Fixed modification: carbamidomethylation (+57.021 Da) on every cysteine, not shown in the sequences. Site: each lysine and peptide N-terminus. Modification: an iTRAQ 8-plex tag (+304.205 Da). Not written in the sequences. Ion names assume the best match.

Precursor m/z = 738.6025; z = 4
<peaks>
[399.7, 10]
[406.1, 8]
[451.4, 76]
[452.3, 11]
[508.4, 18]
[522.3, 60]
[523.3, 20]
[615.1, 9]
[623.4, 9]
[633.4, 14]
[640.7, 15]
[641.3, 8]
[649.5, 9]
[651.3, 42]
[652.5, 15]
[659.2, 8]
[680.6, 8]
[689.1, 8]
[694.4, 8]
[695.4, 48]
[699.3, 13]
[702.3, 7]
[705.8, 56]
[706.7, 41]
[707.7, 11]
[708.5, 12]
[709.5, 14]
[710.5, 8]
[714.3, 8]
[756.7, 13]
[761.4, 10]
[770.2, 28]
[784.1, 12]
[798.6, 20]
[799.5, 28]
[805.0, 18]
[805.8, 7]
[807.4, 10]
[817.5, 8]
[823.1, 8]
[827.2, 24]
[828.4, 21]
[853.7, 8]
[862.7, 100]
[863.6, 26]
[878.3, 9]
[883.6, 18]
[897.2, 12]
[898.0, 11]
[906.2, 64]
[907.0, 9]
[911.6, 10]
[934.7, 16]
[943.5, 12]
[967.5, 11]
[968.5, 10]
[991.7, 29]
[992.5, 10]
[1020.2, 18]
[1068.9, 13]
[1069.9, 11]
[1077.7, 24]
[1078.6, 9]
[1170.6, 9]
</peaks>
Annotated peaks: 451.4 -> y1, 522.3 -> y2, 651.3 -> y3, 798.6 -> y4, 709.5 -> b4, 705.8 -> b10++, 770.2 -> b11++, 827.2 -> b12++, 862.7 -> b13++, 906.2 -> b14++, 934.7 -> b15++, 991.7 -> b16++, 1020.2 -> b17++, 1077.7 -> b18++, 633.4 -> y3-H2O, 452.3 -> y1 M+1, 652.5 -> y3 M+1, 710.5 -> b4 M+1
Sequence: AM(ox)SVTGEQREENASGNGDM(ox)EAK
Posterior probability: 99%
Matched intensity: 51% | Observed mass: 2950.381 Da

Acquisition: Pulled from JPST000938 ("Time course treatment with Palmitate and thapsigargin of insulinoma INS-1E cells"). The specimen is from Rattus rattus. Experimental condition: material: INS-1E insulinoma cells; strain: INS-1E. Proteins were subjected to digestion with trypsin. Instrument: LTQ Orbitrap Velos; fragmentation: CID. MS2 resolution: low (0.5 m/z tolerance).